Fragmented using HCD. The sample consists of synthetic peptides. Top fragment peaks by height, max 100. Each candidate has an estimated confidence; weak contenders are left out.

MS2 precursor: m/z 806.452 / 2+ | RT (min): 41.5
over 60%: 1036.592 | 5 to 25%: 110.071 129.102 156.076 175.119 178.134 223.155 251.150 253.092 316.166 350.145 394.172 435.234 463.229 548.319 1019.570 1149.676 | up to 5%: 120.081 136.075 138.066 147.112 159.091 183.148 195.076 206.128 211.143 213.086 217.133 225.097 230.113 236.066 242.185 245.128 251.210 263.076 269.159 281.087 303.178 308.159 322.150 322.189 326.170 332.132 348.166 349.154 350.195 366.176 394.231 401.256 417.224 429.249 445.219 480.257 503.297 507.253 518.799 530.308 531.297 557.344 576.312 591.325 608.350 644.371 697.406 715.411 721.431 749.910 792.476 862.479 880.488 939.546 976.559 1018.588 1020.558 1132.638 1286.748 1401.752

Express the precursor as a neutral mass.
It is 1610.889 Da, since (m/z − 1.00728) × 2 gives that value.

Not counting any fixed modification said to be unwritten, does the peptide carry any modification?
None to report.

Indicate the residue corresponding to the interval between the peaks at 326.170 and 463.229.
The two peaks differ by 137.059; this matches histidine (H), residue mass 137.059.

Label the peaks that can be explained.
  110.071 imm. H
  120.081 imm. F
  175.119 y1
  183.148 a2
  211.143 b2
  213.086 internal PD
  217.133 internal PF-CO
  223.155 internal HL-CO
  225.097 internal DH-CO
  242.185 internal LK
  245.128 internal PF
  251.150 internal HL
  253.092 internal DH
  308.159 b3-H2O
  316.166 internal PFA
  322.189 y2
  326.170 b3
  350.145 internal PDH
  366.176 internal DHL
  429.249 internal LPFA
  435.234 a4
  445.219 b4-H2O
  463.229 b4
  480.257 y4
  518.799 y9^2
  548.319 a5
  557.344 internal PFALK
  576.312 b5
  591.325 y5-NH3
  608.350 y5
  644.371 internal PFALKS
  721.431 y6
  749.910 y13^2
  792.476 y7
  939.546 y8
  1018.588 y9-H2O
  1019.570 y9-NH3
  1036.592 y9
  1132.638 b10
  1149.676 y10
  1286.748 y11
  1401.752 y12

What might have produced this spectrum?
IPDHLPFALKSAFR [secure]

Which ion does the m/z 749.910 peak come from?
The ion at m/z 749.910 is y13^2, corresponding to the last 13 residues (PDHLPFALKSAFR), charge 2+.